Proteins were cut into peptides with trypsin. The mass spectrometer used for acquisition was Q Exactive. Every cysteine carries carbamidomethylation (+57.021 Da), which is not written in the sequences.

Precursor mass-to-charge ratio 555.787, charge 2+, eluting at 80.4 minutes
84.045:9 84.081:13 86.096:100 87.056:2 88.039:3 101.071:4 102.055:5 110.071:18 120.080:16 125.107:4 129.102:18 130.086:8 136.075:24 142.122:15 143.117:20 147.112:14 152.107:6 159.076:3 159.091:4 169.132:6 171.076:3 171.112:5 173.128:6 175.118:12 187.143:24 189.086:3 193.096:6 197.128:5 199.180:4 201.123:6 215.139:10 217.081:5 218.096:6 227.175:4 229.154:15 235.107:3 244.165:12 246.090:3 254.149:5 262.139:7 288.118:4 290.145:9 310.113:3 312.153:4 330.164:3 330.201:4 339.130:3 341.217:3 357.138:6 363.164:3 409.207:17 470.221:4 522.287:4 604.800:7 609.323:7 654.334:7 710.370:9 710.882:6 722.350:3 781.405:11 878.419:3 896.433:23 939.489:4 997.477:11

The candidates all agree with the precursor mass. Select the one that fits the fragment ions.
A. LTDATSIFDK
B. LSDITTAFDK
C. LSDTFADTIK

Answer A: LTDATSIFDK. Matches (b and y ions) = 11 for A, 5 for B and 3 for C.

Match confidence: confident, 99%
Annotated peaks: 147.112 -> y1 | 262.139 -> y2 | 409.207 -> y3 | 522.287 -> y4 | 609.323 -> y5 | 710.370 -> y6 | 781.405 -> y7 | 896.433 -> y8 | 997.477 -> y9 | 215.139 -> b2 | 330.164 -> b3 | 129.102 -> y1-H2O | 130.086 -> y1-NH3 | 878.419 -> y8-H2O | 197.128 -> b2-H2O | 312.153 -> b3-H2O | 187.143 -> a2 | 171.076 -> TS-H2O internal | 173.128 -> SI-CO internal | 189.086 -> TS internal | 201.123 -> SI internal | 217.081 -> TD internal | 288.118 -> TDA internal | 84.081 -> imm(K-NH3) | 86.096 -> imm(L/I) | 88.039 -> imm(D) | 120.080 -> imm(F)